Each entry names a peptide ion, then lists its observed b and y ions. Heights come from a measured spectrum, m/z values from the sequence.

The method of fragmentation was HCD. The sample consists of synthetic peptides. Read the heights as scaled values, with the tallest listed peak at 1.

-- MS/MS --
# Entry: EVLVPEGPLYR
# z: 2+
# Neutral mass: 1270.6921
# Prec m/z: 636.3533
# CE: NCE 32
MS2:
- 175.119 | 0.020 y1;
- 229.118 | 0.400 b2;
- 342.202 | 0.370 b3;
- 416.222 | 0.210 y7++;
- 441.271 | 0.030 b4;
- 465.756 | 0.010 y8++;
- 548.319 | 0.010 y4;
- 605.341 | 0.140 y5;
- 734.383 | 0.030 y6;
- 831.436 | 1.000 y7;
- 930.504 | 0.080 y8;
- 1043.588 | 0.060 y9

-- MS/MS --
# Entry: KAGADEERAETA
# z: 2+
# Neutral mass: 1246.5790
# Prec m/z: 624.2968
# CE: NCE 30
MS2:
- 191.103 | 0.135 y2;
- 200.139 | 0.219 b2;
- 257.161 | 0.042 b3;
- 328.198 | 0.062 b4;
- 429.209 | 0.052 b8++;
- 443.225 | 0.198 b5;
- 464.728 | 0.021 b9++;
- 529.249 | 0.333 b10++;
- 547.283 | 0.083 y5;
- 572.267 | 0.062 b6;
- 579.773 | 0.260 b11++;
- 676.326 | 0.167 y6;
- 701.310 | 0.042 b7;
- 805.369 | 0.271 y7;
- 920.396 | 0.240 y8;
- 991.433 | 0.094 y9;
- 1048.454 | 0.948 y10;
- 1057.491 | 0.042 b10;
- 1119.491 | 1.000 y11

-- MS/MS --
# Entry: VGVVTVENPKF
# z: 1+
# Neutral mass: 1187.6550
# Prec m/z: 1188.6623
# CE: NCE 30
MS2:
- 256.166 | 0.712 b3;
- 294.181 | 0.409 y2;
- 355.234 | 0.394 b4;
- 391.234 | 0.924 y3;
- 456.282 | 0.651 b5;
- 505.277 | 1.000 y4;
- 555.350 | 0.318 b6;
- 634.320 | 0.712 y5;
- 684.393 | 0.348 b7;
- 733.388 | 0.379 y6;
- 798.436 | 0.439 b8;
- 834.436 | 0.576 y7;
- 933.504 | 0.182 y8

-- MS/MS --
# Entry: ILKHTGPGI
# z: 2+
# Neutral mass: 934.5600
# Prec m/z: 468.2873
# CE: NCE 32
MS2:
- 132.102 | 0.090 y1;
- 189.123 | 0.030 y2;
- 227.175 | 0.160 b2;
- 286.176 | 0.360 y3;
- 297.192 | 0.020 b5++;
- 325.703 | 0.020 b6++;
- 343.198 | 0.140 y4;
- 355.203 | 0.110 y7++;
- 355.270 | 0.010 b3;
- 374.229 | 0.030 b7++;
- 402.740 | 0.120 b8++;
- 411.745 | 0.540 y8++;
- 444.245 | 0.160 y5;
- 492.329 | 0.030 b4;
- 581.304 | 0.370 y6;
- 593.377 | 0.060 b5;
- 650.398 | 0.110 b6;
- 709.399 | 1.000 y7;
- 804.473 | 0.140 b8;
- 822.483 | 0.510 y8

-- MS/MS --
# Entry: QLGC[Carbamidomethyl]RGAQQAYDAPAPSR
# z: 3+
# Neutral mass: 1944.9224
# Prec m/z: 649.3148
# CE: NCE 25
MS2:
- 242.150 | 0.110 b2;
- 264.150 | 0.270 y5++;
- 299.171 | 0.020 b3;
- 299.669 | 0.080 y6++;
- 359.204 | 0.130 y3;
- 372.185 | 0.020 b7++;
- 430.241 | 0.030 y4;
- 436.214 | 0.120 b8++;
- 438.714 | 0.020 y8++;
- 500.243 | 0.230 b9++;
- 527.294 | 1.000 y5;
- 535.762 | 0.350 b10++;
- 598.331 | 0.440 y6;
- 617.293 | 0.080 b11++;
- 674.807 | 0.310 b12++;
- 710.325 | 0.210 b13++;
- 713.358 | 0.660 y7;
- 743.362 | 0.060 b7;
- 744.371 | 0.020 y14++;
- 824.386 | 0.030 y15++;
- 852.897 | 0.920 y16++;
- 871.420 | 0.100 b8;
- 876.421 | 0.590 y8;
- 909.439 | 0.120 y17++;
- 947.458 | 0.290 y9;
- 999.479 | 0.050 b9;
- 1070.516 | 0.070 b10;
- 1075.517 | 0.090 y10;
- 1348.606 | 0.020 b12;
- 1419.643 | 0.060 b13

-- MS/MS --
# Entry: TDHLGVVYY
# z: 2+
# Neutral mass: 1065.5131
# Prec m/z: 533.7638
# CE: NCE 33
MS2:
- 182.081 | 0.900 y1;
- 345.145 | 0.400 y2;
- 354.141 | 0.270 b3;
- 467.225 | 0.190 b4;
- 524.246 | 0.360 b5;
- 623.315 | 1.000 b6;
- 722.383 | 0.780 b7;
- 885.446 | 0.140 b8

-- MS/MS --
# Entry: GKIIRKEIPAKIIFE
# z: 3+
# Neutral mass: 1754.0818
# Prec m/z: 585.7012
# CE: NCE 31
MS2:
- 148.060 | 0.360 y1;
- 186.124 | 0.500 b2;
- 295.129 | 0.710 y2;
- 299.208 | 0.150 b3;
- 348.748 | 0.050 b6++;
- 408.213 | 0.050 y3;
- 409.245 | 0.580 y7++;
- 412.292 | 0.030 b4;
- 413.269 | 0.290 b7++;
- 465.787 | 0.010 y8++;
- 469.811 | 1.000 b8++;
- 518.337 | 0.060 b9++;
- 553.856 | 0.060 b10++;
- 617.903 | 0.240 b11++;
- 649.392 | 0.040 y5;
- 672.406 | 0.040 y11++;
- 674.445 | 0.390 b12++;
- 696.488 | 0.040 b6;
- 720.429 | 0.060 y6;
- 728.948 | 0.180 y12++;
- 730.987 | 0.350 b13++;
- 785.490 | 0.460 y13++;
- 804.522 | 0.120 b14++;
- 817.482 | 0.400 y7;
- 825.531 | 0.130 b7;
- 930.566 | 0.020 y8;
- 938.615 | 0.230 b8;
- 1106.704 | 0.010 b10

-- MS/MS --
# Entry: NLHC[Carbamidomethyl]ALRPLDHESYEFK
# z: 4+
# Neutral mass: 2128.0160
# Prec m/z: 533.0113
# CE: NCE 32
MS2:
- 147.113 | 0.400 y1;
- 228.134 | 0.100 b2;
- 294.181 | 0.930 y2;
- 337.163 | 0.020 y5++;
- 365.193 | 0.110 b3;
- 423.224 | 0.100 y3;
- 433.227 | 0.020 b7++;
- 443.228 | 0.090 b11+++;
- 470.214 | 0.120 y7++;
- 486.242 | 0.100 b12+++;
- 515.253 | 0.200 b13+++;
- 535.607 | 0.020 y13+++;
- 538.295 | 0.020 b9++;
- 569.607 | 0.030 b14+++;
- 586.287 | 0.150 y4;
- 588.951 | 0.300 y14+++;
- 595.809 | 0.520 b10++;
- 612.621 | 0.120 b15+++;
- 632.796 | 0.060 y10++;
- 634.637 | 1.000 y15+++;
- 661.644 | 0.030 b16+++;
- 664.338 | 0.160 b11++;
- 672.332 | 0.070 y16+++;
- 673.319 | 0.530 y5;
- 709.345 | 0.040 b6;
- 710.846 | 0.020 y11++;
- 728.859 | 0.060 b12++;
- 767.388 | 0.050 y12++;
- 772.375 | 0.090 b13++;
- 802.362 | 0.260 y6;
- 802.907 | 0.170 y13++;
- 853.907 | 0.030 b14++;
- 865.446 | 0.040 b7;
- 882.922 | 0.300 y14++;
- 918.428 | 0.050 b15++;
- 939.421 | 0.080 y7;
- 1190.610 | 0.050 b10